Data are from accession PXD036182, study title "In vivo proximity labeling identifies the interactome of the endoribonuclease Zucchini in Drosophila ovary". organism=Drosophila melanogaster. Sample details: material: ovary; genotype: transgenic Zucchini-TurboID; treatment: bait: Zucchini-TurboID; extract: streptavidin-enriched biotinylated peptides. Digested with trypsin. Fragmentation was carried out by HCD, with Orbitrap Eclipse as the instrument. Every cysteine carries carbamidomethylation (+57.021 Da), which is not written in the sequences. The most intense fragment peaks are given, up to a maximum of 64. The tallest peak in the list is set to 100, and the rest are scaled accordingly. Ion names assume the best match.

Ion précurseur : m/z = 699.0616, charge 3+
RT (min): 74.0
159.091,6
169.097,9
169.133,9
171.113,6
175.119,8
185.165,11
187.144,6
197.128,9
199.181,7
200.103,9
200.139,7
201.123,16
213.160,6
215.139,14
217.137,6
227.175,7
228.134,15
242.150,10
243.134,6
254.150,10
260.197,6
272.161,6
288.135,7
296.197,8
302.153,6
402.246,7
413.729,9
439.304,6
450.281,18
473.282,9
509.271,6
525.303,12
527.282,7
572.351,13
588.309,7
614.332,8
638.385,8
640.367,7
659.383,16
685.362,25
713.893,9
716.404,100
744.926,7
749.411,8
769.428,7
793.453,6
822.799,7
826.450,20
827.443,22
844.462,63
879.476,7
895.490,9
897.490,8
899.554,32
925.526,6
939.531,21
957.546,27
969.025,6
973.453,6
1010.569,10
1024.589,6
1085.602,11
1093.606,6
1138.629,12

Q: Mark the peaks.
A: 175.119 y1+; 402.246 y3+; 572.351 y5+; 659.383 y6+; 716.404 y7+; 844.462 y8+; 957.546 y9+; 1085.602 y10+; 254.150 b3+; 525.303 b6+; 638.385 b7+; 769.428 b8+; 826.450 b9+; 939.531 b10+; 1010.569 b11+; 1138.629 b12+; 827.443 y8-NH3+; 413.729 y8-H2O++; 169.133 PV-CO internal; 171.113 GL internal; 197.128 PV internal; 199.181 LI-CO internal; 200.103 AQ internal; 200.139 IN-CO internal; 201.123 VT internal; 227.175 LI internal; 228.134 IN internal; 242.150 QL internal; 272.161 TGL internal; 302.153 IMG internal

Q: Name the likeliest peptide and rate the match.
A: GPVTGLIMGLAQLQGSGINLR, very strong